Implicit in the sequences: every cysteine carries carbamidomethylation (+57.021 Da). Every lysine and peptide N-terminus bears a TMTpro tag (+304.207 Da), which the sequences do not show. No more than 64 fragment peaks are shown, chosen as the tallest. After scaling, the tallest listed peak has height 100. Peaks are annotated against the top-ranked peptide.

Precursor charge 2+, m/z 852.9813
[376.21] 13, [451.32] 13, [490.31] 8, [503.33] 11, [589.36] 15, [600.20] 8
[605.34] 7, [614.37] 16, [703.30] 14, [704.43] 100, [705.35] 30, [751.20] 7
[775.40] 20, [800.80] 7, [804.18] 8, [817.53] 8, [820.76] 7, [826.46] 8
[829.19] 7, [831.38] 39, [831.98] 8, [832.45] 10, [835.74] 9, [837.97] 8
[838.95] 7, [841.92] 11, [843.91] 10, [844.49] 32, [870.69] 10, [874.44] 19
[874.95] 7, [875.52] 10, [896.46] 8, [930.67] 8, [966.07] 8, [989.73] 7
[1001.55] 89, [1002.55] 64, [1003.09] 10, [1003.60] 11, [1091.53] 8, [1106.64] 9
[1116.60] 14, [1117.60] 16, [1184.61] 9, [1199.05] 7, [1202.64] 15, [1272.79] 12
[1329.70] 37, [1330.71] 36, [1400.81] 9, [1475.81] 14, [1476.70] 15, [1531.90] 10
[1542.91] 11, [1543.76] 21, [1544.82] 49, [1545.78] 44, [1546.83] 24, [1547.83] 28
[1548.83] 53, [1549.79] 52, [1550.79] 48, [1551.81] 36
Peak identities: 503.33 is y5 | 703.30 is y7 | 831.38 is y8 | 930.67 is y9 | 1001.55 is y10 | 1116.60 is y11 | 1272.79 is y13 | 1329.70 is y14 | 376.21 is b1 | 490.31 is b3 | 589.36 is b4 | 704.43 is b5 | 775.40 is b6 | 874.44 is b7 | 1202.64 is b10 | 1184.61 is b10-H2O | 843.91 is precursor-H2O++ | 705.35 is b5 13C | 1330.71 is y14 13C
Peptide call: AGGVDAVQTVTGGLR
How sure: 99%
Could also be: none close
Modified residues: only the fixed ones; Formula: C66[13C]7H126N20[15N]2O24; Calculated mass: 1703.9491 Da; Precursor mass error: -0.6 ppm; Explained intensity: 39%; Bonds covered: 9 of 14; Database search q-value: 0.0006; Protein match: EH domain containing 4 (EHD4, F7HAE5); Location: 15-29; Precursor neutral mass: 1703.948 Da; Residues whose order the peaks leave open: T9-V10, T11-R15

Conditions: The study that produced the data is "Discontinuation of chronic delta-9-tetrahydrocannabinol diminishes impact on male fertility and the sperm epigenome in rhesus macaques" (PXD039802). The sample is from Macaca mulatta. Sample conditions: run type: fraction series; material: seminal fluid; mixed conditions: pre-THC, moderate THC, heavy THC and post-discontinuation samples plus pooled reference. The peptides result from digestion with trypsin. For these measurements the instrument was Orbitrap Fusion. Low-resolution MS/MS; allow 0.5 m/z on fragment masses.